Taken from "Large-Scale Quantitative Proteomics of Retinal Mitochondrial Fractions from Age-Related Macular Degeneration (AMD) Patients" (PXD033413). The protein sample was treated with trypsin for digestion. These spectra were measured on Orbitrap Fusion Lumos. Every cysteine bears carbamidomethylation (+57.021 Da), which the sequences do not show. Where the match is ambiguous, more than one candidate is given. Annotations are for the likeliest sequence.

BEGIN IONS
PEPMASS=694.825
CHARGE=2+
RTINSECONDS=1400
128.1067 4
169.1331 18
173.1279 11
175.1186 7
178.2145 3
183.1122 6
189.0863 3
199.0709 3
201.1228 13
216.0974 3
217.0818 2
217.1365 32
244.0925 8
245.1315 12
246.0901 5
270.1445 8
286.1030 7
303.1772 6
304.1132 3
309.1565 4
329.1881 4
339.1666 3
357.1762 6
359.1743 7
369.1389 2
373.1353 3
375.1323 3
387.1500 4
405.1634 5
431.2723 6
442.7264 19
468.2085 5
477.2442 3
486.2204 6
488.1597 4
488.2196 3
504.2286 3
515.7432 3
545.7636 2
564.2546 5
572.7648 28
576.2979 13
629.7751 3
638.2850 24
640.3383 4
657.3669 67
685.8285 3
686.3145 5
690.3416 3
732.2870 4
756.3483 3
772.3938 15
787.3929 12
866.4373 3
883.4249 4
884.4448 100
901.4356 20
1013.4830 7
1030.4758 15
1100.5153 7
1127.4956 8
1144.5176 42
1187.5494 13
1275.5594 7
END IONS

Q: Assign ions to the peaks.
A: y1+ +R at 175.1186; y2+ +Q at 303.1772; y3+ +K at 431.2723; y5+ +PE at 657.3669; y5++ at 329.1881; y6+ +D at 772.3938; y7+ +E at 901.4356; y8+ +E at 1030.4758; y8++ at 515.7432; y9+ +N at 1144.5176; y9++ at 572.7648; y10+ +M at 1275.5594; y10++ at 638.2850; b2+ +IM at 245.1315; b3+ +N at 359.1743; b4+ +E at 488.2196; b6+ +ED at 732.2870; y5-NH3+ at 640.3383; y7-H2O+ at 883.4249; y9-NH3+ at 1127.4956; y9-NH3++ at 564.2546; y10-NH3++ at 629.7751; a2+ at 217.1365; parent-NH3++ at 686.3145; NE-CO internal at 216.0974; NE internal at 244.0925; MN internal at 246.0901; NEE internal at 373.1353; MNE internal at 375.1323; NEED internal at 488.1597

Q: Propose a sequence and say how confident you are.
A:
1. IMNEEDPEKQR (confidence 0.99)
Apparently also in the isolation window: VTSSEPPNPASSSK (2+, m/z 694.34): b2+ at 201.1228; b5+ at 504.2286; y6+ at 576.2979; y7+ at 690.3416; y8+ at 787.3929; y9+ at 884.4448; y10+ at 1013.4830; y11+ at 1100.5153; y12+ at 1187.5494